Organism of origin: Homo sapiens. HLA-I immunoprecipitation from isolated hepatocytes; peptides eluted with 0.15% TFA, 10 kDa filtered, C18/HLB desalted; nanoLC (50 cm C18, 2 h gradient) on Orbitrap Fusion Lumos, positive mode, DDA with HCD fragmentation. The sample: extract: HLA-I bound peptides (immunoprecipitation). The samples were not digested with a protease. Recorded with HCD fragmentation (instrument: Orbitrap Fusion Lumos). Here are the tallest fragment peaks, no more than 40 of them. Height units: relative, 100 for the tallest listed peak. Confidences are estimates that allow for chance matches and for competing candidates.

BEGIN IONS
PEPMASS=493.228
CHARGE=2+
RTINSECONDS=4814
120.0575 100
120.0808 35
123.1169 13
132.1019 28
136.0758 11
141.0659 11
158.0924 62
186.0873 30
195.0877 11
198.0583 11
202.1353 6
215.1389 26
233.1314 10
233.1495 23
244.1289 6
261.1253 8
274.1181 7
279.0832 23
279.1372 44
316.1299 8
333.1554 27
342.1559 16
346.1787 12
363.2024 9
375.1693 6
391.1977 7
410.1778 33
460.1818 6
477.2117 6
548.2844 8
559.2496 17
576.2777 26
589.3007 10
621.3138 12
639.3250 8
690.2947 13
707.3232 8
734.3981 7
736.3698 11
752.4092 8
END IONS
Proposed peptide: NAFSGVMM(+15.99)L
ID confidence: very strong, 99%
PTMs: oxidation on M8
Chemical formula: C42H68N10O13S2
Calculated monoisotopic mass: 984.4409 Da
Matched intensity: 64%
Bond coverage: 6 of 8
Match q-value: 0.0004
Source protein: Ethylmalonyl-CoA decarboxylase (ECHDC1, Q9NTX5)
Residues: 76-84
Neutral mass: 984.441 Da
Stretches of unproven order: N1-A2, S4-G5
Interpreted peaks: 132.1019: y1, 279.1372: y2, 410.1778: y3, 186.0873: b2, 333.1554: b3, 477.2117: b5, 576.2777: b6, 707.3232: b7, 215.1389: y2-CH4SO, 261.1253: y2-H2O, 346.1787: y3-CH4SO, 589.3007: y6-CH4SO, 736.3698: y7-CH4SO, 316.1299: b3-NH3, 460.1818: b5-NH3, 559.2496: b6-NH3, 690.2947: b7-NH3, 158.0924: a2, 548.2844: a6, 244.1289: int(SGV), 279.0832: int(MM(+15.99)), 375.1693: int(SGVM), 391.1977: int(FSGV), 120.0808: immonium F